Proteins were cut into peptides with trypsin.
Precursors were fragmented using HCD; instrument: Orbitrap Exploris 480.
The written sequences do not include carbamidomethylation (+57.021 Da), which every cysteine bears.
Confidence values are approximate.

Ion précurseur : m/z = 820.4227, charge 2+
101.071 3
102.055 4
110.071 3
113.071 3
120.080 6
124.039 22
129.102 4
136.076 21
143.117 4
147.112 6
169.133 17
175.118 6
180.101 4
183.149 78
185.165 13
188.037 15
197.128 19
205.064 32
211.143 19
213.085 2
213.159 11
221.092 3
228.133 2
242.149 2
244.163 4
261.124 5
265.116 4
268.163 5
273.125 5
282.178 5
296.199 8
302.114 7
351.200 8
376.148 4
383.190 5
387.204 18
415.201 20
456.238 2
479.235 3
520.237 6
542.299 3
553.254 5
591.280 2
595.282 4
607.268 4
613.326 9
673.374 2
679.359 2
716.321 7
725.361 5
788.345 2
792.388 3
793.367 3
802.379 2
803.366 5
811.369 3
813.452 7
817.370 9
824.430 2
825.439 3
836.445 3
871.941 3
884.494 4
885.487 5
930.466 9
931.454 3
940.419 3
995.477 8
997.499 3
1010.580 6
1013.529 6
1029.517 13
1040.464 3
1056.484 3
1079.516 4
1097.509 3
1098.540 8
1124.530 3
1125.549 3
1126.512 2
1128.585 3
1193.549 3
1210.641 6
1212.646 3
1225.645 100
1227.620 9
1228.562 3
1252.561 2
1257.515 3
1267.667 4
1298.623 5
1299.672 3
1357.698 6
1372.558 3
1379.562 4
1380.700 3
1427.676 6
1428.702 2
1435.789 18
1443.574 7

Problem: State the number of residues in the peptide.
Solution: The peptide has 14 residues.

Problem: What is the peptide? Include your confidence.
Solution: GM(ox)PIPVVITYYQDK
Match confidence: firm

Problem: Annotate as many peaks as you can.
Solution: 101.071 imm(Q), 129.102 y1-H2O, 136.076 imm(Y), 147.112 y1, 205.064 b2, 302.114 b3, 351.200 b4-CH4SO, 387.204 a4, 415.201 b4, 553.254 y4, 613.326 y10++, 716.321 y5, 817.370 y6, 930.466 y7, 1029.517 y8, 1128.585 y9, 1225.645 y10, 1435.789 y12

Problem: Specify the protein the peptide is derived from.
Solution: Large ribosomal subunit protein uL11 (rplK, Q1MIF4, Rhizobium johnstonii), residues 52 to 65 (shared; other genes: 1).

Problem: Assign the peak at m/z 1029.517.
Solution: The ion y8 gives the peak at m/z 1029.517; it corresponds to the last 8 residues (VITYYQDK), charge 1+.

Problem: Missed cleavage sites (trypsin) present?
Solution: No site was missed.

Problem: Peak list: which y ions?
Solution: y1, y4, y5, y6, y7, y8, y9, y10 and y12.